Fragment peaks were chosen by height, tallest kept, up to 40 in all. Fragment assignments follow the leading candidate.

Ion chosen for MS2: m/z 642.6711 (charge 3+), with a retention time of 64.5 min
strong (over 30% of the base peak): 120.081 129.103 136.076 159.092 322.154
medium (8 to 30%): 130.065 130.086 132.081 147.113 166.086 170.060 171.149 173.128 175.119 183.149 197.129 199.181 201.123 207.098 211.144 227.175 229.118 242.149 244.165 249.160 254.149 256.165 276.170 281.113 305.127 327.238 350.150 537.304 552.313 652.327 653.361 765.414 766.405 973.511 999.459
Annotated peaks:
mz,ion
147.11,y(1) +K
537.30,y(4) +FKD
652.33,y(5) +D
765.41,y(6) +L
350.15,b(2) +WY
129.10,y(1)-H2O
130.09,y(1)-NH3
322.15,a(2)
120.08,F immonium
136.08,Y immonium
159.09,W immonium
Ranked matches:
1. WYIQSLQELLDFKDK [0.90]
Mods: none | Elemental formula: C91H136N20O26 | Mass error: -1.0 ppm | Matched intensity: 47% | Source protein: [Pyruvate dehydrogenase (acetyl-transferring)] kinase isozyme 1, mitochondrial (Pdk1, Q8BFP9) | Precursor neutral mass: 1924.991 Da | Termini: one end was not made by the enzyme

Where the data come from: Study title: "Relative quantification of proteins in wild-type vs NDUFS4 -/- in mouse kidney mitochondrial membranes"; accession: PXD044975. The sample was prepared from Mus musculus. Sample conditions: material: kidney mitochondrial membranes; genotype: wild type; health: healthy; time: age 4-5 weeks. The proteins were cleaved with trypsin. Note that the data were acquired on Q Exactive HF with HCD fragmentation.